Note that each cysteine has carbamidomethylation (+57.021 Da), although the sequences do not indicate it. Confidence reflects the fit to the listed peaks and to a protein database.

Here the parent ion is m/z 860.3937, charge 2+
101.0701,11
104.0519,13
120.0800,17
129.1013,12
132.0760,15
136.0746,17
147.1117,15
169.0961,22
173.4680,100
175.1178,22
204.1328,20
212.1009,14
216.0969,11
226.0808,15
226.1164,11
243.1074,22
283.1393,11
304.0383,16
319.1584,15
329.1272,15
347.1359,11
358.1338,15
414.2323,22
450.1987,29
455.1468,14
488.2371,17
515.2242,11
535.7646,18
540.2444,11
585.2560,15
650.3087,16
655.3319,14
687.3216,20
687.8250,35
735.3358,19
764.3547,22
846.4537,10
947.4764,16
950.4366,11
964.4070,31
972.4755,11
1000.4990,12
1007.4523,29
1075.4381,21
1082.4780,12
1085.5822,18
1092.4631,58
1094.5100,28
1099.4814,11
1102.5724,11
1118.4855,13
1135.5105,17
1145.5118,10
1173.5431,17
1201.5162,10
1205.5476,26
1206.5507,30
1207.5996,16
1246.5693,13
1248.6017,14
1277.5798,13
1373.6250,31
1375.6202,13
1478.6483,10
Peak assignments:
147.11	y_1
204.13	y_2
319.16	y_3
450.20	y_4
650.31	y_6
764.35	y_7
950.44	y_8
1007.45	y_9
1135.51	y_10
1248.60	y_11
243.11	b_2
358.13	b_3
585.26	b_5
129.10	y_1-H2O
1118.49	y_10-NH3
226.08	b_2-NH3
455.15	b_4-NH3
101.07	imm. Q
104.05	imm. M
Peptide: NQDNLQGWNTVMDGK
Certainty: 0.99
Modifications: none
Formula: C71H110N22O26S
Mass error: +2.7 ppm
Bonds covered: 12 of 14
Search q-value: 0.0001
Protein match: UMP-CMP kinase (CMPK1, A0ABQ8MXC7)
Location: 120-134
Taxon: Labeo rohita
Order not shown by the fragments: N1-Q2, T10-V11

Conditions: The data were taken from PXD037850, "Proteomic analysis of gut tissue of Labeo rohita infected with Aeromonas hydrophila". In terms of species, the sample is from Labeo rohita. Sample conditions: material: intestine tissue; treatment: vehicle (PBS injection); time: 48 hours post infection. The proteins were cleaved with trypsin. Acquired on Orbitrap Fusion with HCD.